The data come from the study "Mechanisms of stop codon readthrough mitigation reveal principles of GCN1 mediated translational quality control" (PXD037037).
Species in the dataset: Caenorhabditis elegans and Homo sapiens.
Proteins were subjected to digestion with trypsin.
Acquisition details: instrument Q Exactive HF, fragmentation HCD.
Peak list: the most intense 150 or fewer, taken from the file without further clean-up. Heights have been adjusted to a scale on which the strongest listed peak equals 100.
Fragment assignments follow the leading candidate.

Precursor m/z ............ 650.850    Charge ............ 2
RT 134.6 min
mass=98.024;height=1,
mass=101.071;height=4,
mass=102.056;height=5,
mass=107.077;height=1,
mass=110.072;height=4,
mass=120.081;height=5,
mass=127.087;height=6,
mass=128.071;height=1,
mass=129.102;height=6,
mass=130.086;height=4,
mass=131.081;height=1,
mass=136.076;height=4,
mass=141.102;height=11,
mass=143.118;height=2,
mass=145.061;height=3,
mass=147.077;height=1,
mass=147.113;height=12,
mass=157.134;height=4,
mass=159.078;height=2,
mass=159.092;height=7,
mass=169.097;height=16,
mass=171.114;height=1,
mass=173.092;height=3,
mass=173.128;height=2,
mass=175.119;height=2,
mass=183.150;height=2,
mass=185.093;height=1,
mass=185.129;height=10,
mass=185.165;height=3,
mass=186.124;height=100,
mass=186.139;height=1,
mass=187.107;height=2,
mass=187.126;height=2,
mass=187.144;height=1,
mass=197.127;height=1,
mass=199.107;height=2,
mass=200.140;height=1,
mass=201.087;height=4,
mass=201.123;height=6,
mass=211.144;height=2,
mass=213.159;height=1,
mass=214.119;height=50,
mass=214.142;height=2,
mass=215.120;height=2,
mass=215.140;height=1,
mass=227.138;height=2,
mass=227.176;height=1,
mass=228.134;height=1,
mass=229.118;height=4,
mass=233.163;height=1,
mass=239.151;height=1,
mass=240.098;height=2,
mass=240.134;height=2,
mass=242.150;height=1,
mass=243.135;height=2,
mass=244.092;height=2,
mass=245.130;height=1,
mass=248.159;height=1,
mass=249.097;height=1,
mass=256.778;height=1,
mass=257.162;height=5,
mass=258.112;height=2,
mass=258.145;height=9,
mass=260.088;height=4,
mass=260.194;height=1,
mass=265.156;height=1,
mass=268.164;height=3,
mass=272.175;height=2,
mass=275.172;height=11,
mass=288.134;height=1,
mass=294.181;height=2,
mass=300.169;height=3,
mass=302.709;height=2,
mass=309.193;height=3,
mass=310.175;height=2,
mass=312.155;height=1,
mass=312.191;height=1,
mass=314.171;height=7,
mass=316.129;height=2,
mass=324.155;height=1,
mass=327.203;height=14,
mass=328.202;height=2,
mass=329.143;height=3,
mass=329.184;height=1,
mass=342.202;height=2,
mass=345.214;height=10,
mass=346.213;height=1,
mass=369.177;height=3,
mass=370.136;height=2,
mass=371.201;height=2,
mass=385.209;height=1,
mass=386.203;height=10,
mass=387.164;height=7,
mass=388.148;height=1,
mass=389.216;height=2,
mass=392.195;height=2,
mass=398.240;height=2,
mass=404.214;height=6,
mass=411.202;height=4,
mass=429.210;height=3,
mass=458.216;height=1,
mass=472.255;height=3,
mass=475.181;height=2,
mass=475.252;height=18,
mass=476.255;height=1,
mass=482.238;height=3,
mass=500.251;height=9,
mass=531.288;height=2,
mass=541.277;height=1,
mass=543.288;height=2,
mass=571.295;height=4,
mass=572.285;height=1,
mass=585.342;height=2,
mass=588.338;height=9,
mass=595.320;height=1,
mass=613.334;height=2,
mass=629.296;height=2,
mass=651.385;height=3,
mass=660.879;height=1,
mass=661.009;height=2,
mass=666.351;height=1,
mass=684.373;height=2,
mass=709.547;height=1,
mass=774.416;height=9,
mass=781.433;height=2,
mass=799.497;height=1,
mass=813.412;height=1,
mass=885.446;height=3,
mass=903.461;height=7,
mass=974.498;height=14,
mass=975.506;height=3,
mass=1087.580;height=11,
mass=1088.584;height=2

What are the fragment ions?
y1 at 147.113, y2 at 275.172, y3 at 404.214, y4 at 475.252, y5 at 588.338, y6 at 774.416, y7 at 903.461, y8 at 974.498, y9 at 1087.580, b2 at 214.119, b3 at 327.203, b4 at 398.240, y1-H2O at 129.102, y1-NH3 at 130.086, y2-H2O at 257.162, y2-NH3 at 258.145, y3-H2O at 386.203, y7-H2O at 885.446, b3-H2O at 309.193, b3-NH3 at 310.175, a2 at 186.124, int. LA-CO at 157.134, int. AE-CO at 173.092, int. LA at 185.129, int. VL-CO at 185.165, int. AE at 201.087, int. VL at 213.159, int. WL-CO at 272.175, int. EW-CO at 288.134, int. WL at 300.169, int. LAE at 314.171, int. EW at 316.129, int. AEW at 387.164, int. LAEW at 500.251, Imm-Q at 101.071, Imm-E at 102.056, Imm-W at 159.092, a2 iso1 at 187.126, b2 iso1 at 215.120, y4 iso1 at 476.255, y8 iso1 at 975.506, y9 iso1 at 1088.584

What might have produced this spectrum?
1. NVLAEWLAEQK	99%

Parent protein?
2,3-bisphosphoglycerate-independent phosphoglycerate mutase (ipgm-1, G5EFZ1, Caenorhabditis elegans), residues 338 to 348.

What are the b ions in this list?
b2, b3 and b4.

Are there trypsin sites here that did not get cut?
No.